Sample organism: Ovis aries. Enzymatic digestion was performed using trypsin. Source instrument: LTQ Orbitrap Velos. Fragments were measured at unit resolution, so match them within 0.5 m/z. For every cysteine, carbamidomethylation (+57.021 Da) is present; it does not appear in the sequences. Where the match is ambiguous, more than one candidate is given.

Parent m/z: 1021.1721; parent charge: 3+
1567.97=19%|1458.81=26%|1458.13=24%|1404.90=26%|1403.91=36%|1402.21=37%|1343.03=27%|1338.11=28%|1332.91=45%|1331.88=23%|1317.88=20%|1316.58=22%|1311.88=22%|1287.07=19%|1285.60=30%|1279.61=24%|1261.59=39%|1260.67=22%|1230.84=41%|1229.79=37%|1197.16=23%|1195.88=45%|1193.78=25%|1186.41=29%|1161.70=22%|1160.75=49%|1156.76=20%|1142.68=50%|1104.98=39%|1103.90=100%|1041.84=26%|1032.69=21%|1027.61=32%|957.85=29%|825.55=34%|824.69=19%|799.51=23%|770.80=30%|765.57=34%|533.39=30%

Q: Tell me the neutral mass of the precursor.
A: 3060.494 Da, the result of (m/z minus 1.00728) times 3.

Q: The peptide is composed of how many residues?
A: It has 27 residues.

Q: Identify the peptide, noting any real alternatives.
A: SVEDLRNNVESVSQTSSSTFEYITQLK
Estimated probability: 0.99

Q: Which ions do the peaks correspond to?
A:
765.57	y6+
1041.84	y8+
1142.68	y9+
1229.79	y10+
1403.91	y12+
1027.61	b9+
1156.76	b10+
1343.03	b12+
1230.84	b22++
1287.07	b23++
1338.11	b24++
1458.13	b26++
770.80	b14-H2O++
1316.58	y23++ or y11+
1404.90	y12+ M+1

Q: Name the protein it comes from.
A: Fibrinogen beta chain (JEQ12_007054, A0A836CUX2), residues 129 to 155; the same sequence is also encoded elsewhere (other genes: 1).

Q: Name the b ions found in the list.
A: b9, b10, b12, b22, b23, b24 and b26.

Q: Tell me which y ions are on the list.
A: y6, y8, y9, y10 and y12.

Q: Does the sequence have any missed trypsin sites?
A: 1, on the C-terminal side of R6.